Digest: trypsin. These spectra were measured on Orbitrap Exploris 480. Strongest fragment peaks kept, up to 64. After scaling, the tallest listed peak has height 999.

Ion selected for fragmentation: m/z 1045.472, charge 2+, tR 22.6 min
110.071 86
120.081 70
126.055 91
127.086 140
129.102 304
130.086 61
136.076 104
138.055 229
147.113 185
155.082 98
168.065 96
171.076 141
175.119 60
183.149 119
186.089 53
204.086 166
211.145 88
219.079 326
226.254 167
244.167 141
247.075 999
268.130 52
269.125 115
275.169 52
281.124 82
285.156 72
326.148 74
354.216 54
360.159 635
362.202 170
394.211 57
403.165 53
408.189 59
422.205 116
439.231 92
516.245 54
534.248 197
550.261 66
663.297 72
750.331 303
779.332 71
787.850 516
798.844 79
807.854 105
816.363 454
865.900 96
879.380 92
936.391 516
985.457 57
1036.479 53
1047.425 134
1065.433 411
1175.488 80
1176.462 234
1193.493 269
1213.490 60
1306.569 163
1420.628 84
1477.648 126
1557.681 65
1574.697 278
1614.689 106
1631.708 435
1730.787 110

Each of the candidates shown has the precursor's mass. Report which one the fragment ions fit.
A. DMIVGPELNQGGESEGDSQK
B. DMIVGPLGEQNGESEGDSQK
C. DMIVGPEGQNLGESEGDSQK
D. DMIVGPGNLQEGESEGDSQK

Answer: D

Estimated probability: 0.99
Annotated peaks:
147.113	y1
275.169	y2
362.202	y3
534.248	y5
663.297	y6
750.331	y7
879.380	y8
936.391	y9
1065.433	y10
1193.493	y11
1306.569	y12
1420.628	y13
1477.648	y14
1574.697	y15
787.850	y15 2+
1631.708	y16
816.363	y16 2+
1730.787	y17
865.900	y17 2+
247.075	b2
360.159	b3
516.245	b5
129.102	y1-H2O
130.086	y1-NH3
1047.425	y10-H2O
1175.488	y11-H2O
1176.462	y11-NH3
1557.681	y15-NH3
779.332	y15-NH3 2+
1614.689	y16-NH3
807.854	y16-NH3 2+
219.079	a2
1036.479	precursor-H2O 2+
127.086	GP-CO internal
155.082	GP internal
269.125	PGN internal
285.156	GNL internal
326.148	GPGN internal